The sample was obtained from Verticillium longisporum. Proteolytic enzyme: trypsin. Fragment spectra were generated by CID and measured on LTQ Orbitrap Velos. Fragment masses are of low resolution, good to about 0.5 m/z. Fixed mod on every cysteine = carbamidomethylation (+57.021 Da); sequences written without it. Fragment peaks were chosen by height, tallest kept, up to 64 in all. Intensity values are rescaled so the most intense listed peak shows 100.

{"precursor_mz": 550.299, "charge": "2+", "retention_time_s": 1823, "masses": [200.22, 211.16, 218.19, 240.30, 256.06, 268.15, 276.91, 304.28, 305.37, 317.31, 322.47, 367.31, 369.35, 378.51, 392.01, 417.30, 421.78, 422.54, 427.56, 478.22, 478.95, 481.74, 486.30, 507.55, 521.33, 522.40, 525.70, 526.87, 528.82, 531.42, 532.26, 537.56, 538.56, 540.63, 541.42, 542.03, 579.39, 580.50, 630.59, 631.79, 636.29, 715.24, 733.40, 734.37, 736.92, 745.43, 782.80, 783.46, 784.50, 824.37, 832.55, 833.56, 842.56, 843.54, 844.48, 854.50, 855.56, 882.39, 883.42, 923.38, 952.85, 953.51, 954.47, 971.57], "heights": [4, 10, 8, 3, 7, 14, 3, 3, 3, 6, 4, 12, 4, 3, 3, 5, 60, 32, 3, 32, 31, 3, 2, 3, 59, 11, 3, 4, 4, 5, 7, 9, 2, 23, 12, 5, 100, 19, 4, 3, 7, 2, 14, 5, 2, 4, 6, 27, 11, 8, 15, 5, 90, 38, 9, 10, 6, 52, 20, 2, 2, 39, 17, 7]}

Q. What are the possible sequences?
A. (-17.03)-QRVPDGFVAK (prob. 99%)

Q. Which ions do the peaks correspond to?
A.
mz,ion
218.19,y2 +AK
317.31,y3 +V
521.33,y5 +GF
733.40,y7 +PD
832.55,y8 +V
268.15,b2 +(-17.03)-QR
367.31,b3 +V
579.39,b5 +PD
783.46,b7 +GF
882.39,b8 +V
953.51,b9 +A
200.22,y2-H2O
971.57,y9-NH3
240.30,a2
854.50,a8
522.40,y5 M+1
580.50,b5 M+1
734.37,y7 M+1
784.50,b7 M+1
833.56,y8 M+1
883.42,b8 M+1
954.47,b9 M+1